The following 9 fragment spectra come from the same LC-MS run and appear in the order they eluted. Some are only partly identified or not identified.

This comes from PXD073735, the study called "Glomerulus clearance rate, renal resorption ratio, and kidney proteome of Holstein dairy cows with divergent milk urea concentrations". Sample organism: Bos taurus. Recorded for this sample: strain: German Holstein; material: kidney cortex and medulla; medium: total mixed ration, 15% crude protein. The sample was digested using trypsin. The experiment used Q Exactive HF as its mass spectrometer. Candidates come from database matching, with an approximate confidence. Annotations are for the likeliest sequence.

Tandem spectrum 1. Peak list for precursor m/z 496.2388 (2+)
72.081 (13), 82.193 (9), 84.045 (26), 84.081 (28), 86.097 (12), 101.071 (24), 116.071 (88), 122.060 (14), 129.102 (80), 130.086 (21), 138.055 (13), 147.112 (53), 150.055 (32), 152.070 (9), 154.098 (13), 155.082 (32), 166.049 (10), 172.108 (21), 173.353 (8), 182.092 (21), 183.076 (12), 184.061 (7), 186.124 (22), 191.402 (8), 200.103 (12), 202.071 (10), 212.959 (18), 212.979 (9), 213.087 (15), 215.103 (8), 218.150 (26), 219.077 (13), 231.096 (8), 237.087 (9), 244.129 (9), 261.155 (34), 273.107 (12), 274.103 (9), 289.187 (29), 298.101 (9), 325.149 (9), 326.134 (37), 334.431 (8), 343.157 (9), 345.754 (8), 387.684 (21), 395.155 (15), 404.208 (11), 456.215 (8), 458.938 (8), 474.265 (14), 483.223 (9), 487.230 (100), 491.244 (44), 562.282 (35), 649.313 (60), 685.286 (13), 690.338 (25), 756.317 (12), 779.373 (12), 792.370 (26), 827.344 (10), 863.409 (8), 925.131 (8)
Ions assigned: y1 at 147.112 | y2 at 218.150 | y3 at 289.187 | y4 at 404.208 | y5 at 491.244 | y6 at 562.282 | y7 at 649.313 | y8 at 792.370 | y9 at 863.409 | b2 at 200.103 | b3 at 343.157 | y1-H2O at 129.102 | y1-NH3 at 130.086 | y8-H2O++ at 387.684 | b2-H2O at 182.092 | b2-NH3 at 183.076 | b3-H2O at 325.149 | b3-NH3 at 326.134 | b5-H2O at 483.223 | b8-H2O at 756.317 | b9-H2O at 827.344 | a1 at 101.071 | a2 at 172.108 | precursor-H2O++ at 487.230 | internal-E[Methyl]S-H2O at 213.087 | internal-AE[Methyl] at 215.103 | internal-E[Methyl]S at 231.096 | internal-ASD at 274.103 | Q-NH3 immonium at 84.045 | K-NH3 immonium at 84.081
Best candidate: QAE[Methyl]SASDAAK
Chance of being right: 90%

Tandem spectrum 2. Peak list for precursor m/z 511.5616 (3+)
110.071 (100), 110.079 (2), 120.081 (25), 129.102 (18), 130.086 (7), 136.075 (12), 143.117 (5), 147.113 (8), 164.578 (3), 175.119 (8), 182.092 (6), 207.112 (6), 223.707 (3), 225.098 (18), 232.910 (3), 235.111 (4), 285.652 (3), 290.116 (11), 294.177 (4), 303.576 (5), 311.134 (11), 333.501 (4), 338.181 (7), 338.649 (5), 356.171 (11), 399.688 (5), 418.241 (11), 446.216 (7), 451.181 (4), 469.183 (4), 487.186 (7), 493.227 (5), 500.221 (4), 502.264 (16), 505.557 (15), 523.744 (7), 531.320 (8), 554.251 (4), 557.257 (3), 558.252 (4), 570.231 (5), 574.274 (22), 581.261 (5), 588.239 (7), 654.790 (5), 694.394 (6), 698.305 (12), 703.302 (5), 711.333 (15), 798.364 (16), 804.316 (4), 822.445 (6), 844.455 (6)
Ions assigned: y2 at 290.116 | y3 at 446.216 | y4 at 574.274 | y5 at 711.333 | y5++ at 356.171 | y6 at 798.364 | y6++ at 399.688 | y8++ at 523.744 | y9++ at 581.261 | y10++ at 654.790 | y11++ at 698.305 | b2 at 225.098 | b4 at 487.186 | b5 at 588.239 | b4-H2O at 469.183 | b5-H2O at 570.231 | precursor-H2O+++ at 505.557 | internal-SFDT at 451.181 | internal-FSHQ at 500.221 | H immonium at 110.071 | F immonium at 120.081
Best candidate: HSFDTFSHQRPC[Propionamide]
Chance of being right: 99%

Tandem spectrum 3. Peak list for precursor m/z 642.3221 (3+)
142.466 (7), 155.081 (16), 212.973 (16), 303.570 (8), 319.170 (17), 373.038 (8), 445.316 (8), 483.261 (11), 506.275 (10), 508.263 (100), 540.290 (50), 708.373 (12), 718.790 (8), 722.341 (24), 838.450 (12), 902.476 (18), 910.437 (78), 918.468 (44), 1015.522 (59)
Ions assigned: y4 at 506.275 | y6 at 722.341 | y8 at 918.468 | y9 at 1015.522 | y9++ at 508.263 | b5 at 483.261 | b6 at 540.290 | b7++ at 319.170 | b8 at 708.373 | b10 at 910.437 | internal-GP at 155.081
Best candidate: RAPSAGPASDPPVSEFSPR
Chance of being right: 90%

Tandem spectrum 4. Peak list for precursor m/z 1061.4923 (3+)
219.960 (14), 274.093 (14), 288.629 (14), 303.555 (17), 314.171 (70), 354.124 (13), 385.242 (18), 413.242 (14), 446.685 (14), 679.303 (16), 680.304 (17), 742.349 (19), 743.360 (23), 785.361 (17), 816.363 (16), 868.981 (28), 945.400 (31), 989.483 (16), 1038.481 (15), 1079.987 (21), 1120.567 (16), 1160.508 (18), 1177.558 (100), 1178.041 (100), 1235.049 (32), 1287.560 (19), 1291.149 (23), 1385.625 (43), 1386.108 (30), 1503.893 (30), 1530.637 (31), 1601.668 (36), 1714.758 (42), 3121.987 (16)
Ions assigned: y5 at 679.303 | y6 at 816.363 | y7 at 945.400 | y10 at 1287.560 | y12 at 1530.637 | y13 at 1601.668 | y14 at 1714.758 | y20++ at 1177.558 | y21++ at 1235.049 | b3 at 314.171 | b4 at 413.242 | a4 at 385.242 | y5 iso1 at 680.304
Best candidate: EALVNWDPVDQTVLANEQVDEHGC[Propionamide]SWR at M+1
Chance of being right: 40%
Other candidates: EALVN[Deamidated]WDPVDQTVLANEQVDEHGC[Propionamide]SWR, probability 30%; EALVNWDPVDQ[Deamidated]TVLANEQVDEHGC[Propionamide]SWR, probability 15%

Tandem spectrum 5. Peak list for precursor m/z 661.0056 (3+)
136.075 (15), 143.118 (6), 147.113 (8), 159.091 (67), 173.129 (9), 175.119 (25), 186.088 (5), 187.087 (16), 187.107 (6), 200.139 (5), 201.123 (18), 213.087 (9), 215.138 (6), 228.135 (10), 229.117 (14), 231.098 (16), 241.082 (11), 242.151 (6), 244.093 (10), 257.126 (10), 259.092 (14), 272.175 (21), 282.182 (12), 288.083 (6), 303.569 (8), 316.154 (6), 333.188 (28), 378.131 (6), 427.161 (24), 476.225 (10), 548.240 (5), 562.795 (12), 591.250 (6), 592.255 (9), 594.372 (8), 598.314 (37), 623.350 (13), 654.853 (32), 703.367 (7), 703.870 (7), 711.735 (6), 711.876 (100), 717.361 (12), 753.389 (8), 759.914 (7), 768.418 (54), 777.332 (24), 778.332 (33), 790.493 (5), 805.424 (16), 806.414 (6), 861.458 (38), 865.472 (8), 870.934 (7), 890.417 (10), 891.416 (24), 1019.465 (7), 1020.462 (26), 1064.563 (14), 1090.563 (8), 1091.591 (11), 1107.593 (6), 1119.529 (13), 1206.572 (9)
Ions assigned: y1 at 175.119 | y3 at 333.188 | y7 at 805.424 | y9++ at 562.795 | y10++ at 598.314 | y11++ at 654.853 | y12++ at 711.876 | y13++ at 768.418 | y14++ at 861.458 | b2 at 259.092 | y12-NH3++ at 703.367 | y13-NH3++ at 759.914 | b2-H2O at 241.082 | b3-H2O at 427.161 | a2 at 231.098 | internal-IN-CO at 200.139 | internal-LD-CO at 201.123 | internal-IN at 228.135 | internal-LD at 229.117 | Y immonium at 136.075 | W immonium at 159.091 | y12-NH3++ iso1 at 703.870
Best candidate: EEWINLAYRPFLDASR at M+1
Chance of being right: 99%

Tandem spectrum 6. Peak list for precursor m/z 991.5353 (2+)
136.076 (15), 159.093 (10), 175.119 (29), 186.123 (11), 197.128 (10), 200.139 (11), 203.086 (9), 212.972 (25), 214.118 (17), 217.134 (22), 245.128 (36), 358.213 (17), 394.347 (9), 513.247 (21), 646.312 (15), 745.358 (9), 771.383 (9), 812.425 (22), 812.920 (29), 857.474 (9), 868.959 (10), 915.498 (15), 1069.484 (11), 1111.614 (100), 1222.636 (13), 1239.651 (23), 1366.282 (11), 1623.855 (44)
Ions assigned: y1 at 175.119 | y6 at 646.312 | y9 at 915.498 | y11 at 1111.614 | y12 at 1239.651 | y15 at 1623.855 | y15++ at 812.425 | y16++ at 868.959 | b2 at 245.128 | b3 at 358.213 | y12-NH3 at 1222.636 | a2 at 217.134 | internal-PV at 197.128 | internal-PTWQ at 513.247 | W immonium at 159.093 | y15++ iso1 at 812.920
Best candidate: FPLPTWQPVAVVGEGLDR at M+1
Chance of being right: 90%

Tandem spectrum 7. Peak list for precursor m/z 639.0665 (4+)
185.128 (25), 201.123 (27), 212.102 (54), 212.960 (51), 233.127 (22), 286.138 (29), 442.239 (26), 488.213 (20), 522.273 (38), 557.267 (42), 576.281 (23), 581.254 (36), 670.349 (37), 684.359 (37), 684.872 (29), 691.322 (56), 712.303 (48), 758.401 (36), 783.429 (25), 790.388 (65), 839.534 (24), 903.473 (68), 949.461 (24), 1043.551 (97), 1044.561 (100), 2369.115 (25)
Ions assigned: y6 at 691.322 | y7 at 790.388 | y8 at 903.473 | b11++ at 581.254 | b13++ at 712.303
Best candidate: ADM[Oxidation]ESSKEPGLFDLIIVNDSLDK at M+1
Chance of being right: 40%
Other candidates: ADMESSKEP[Oxidation]GLFDLIIVNDSLDK at M+1, probability 15%

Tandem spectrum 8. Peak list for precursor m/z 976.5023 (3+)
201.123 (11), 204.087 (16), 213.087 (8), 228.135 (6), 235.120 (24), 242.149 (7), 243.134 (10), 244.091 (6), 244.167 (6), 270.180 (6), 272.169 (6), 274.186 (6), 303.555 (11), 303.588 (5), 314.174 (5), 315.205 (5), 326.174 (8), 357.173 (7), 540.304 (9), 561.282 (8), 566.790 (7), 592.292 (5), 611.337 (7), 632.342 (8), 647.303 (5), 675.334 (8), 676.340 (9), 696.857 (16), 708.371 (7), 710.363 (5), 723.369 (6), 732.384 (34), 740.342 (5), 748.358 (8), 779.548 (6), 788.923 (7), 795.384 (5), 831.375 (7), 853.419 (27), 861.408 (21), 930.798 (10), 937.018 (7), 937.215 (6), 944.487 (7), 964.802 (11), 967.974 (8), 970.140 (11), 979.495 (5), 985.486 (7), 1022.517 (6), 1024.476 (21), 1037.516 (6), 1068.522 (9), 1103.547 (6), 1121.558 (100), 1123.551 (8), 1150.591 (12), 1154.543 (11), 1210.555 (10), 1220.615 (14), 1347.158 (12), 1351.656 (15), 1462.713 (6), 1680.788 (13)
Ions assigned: y2 at 274.186 | y5++ at 326.174 | y6 at 708.371 | y10 at 1121.558 | y10++ at 561.282 | y11 at 1220.615 | y12 at 1351.656 | y12++ at 676.340 | b6 at 740.342 | b7 at 853.419 | b9 at 1037.516 | b10 at 1150.591 | b11++ at 632.342 | b12++ at 696.857 | b13++ at 732.384 | b14++ at 788.923 | y10-H2O at 1103.547 | b10-H2O++ at 566.790 | b13-H2O++ at 723.369 | internal-SI at 201.123 | internal-VQ at 228.135 | internal-LE at 243.134 | internal-LEA at 314.174 | internal-PSILE at 540.304 | internal-PSILEA at 611.337
Best candidate: N[Deamidated]HVQPYIPSILEALMVPTSQGFTEVR
Chance of being right: 80%
Other candidates: NHVQ[Deamidated]PYIPSILEALMVPTSQGFTEVR, probability 15%

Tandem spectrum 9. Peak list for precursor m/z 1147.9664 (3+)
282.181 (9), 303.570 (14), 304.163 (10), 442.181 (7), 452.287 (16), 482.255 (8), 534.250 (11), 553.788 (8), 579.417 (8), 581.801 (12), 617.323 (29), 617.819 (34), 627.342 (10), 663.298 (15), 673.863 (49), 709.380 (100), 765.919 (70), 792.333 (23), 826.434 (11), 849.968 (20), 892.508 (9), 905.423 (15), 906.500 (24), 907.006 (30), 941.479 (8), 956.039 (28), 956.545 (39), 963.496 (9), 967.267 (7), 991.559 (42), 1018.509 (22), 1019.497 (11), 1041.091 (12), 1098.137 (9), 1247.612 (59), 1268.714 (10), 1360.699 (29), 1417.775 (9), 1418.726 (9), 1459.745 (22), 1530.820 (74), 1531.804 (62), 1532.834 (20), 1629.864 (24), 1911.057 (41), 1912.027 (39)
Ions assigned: y2 at 304.163 | y4 at 534.250 | y5 at 663.298 | y6 at 792.333 | y7 at 905.423 | y8 at 1018.509 | y10 at 1247.612 | y11 at 1360.699 | y12 at 1459.745 | y14 at 1629.864 | b5 at 627.342 | b7 at 826.434 | b8 at 963.496 | b8++ at 482.255 | b11++ at 581.801 | b12++ at 617.323 | b13++ at 673.863 | b14 at 1417.775 | b14++ at 709.380 | b15 at 1530.820 | b15++ at 765.919 | b17++ at 849.968 | b18++ at 906.500 | b19 at 1911.057 | b19++ at 956.039 | b20++ at 991.559 | b21++ at 1041.091 | b25++ at 1268.714 | internal-ALP at 282.181 | internal-PALVA at 452.287 | b12++ iso1 at 617.819 | b18++ iso1 at 907.006 | b19++ iso1 at 956.545
Best candidate: RDELLAQHAAGALALPALVAVLTQLIEETEER at M+1
Chance of being right: 99%